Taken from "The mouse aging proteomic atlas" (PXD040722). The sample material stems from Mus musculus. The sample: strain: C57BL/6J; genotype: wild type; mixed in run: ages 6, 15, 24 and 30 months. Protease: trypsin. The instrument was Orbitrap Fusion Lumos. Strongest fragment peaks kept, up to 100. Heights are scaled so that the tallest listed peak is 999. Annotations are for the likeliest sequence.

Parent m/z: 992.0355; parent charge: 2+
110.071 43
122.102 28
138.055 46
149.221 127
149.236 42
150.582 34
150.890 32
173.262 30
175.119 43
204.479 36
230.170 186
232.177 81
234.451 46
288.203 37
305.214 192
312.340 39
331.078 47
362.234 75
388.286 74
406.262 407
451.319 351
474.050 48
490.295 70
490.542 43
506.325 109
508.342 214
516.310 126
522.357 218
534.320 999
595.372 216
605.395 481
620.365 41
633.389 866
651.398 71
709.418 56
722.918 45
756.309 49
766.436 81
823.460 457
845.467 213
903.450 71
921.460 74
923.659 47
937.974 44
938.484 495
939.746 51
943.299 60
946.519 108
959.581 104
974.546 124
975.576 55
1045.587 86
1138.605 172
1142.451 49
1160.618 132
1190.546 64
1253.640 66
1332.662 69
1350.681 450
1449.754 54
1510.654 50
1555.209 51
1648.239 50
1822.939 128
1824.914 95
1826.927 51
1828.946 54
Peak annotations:
451.32,y1
508.34,y2
595.37,y3
709.42,y4
766.44,y5
823.46,y6
938.48,y7
1138.61,y9
1253.64,y10
1350.68,y11
1449.75,y12
406.26,b1
534.32,b2
633.39,b3
845.47,b5
946.52,b6
1045.59,b7
1160.62,b8
921.46,y7-NH3
1332.66,y11-H2O
516.31,b2-H2O
506.33,a2
605.40,a3
305.21,cleaved tag
Possible sequences:
1. [+304.2071]-TQVPDTVN[+0.9840]GGNSGK[+304.2071] (prob. 99%)
Modified residues: a TMTpro tag on the N-terminus, deamidation on N8 and a TMTpro tag on K14
Molecular formula: C71[13C]14H141N19[15N]4O30
Mass error: -0.1 ppm
Intensity explained: 70%
Backbone bonds with an ion: 13 of 13
Source protein: Ras-related protein Rab-27B (Rab27b, Q99P58)
Protein positions: 192-205
Species: Mus musculus
Residues the ladder does not order: none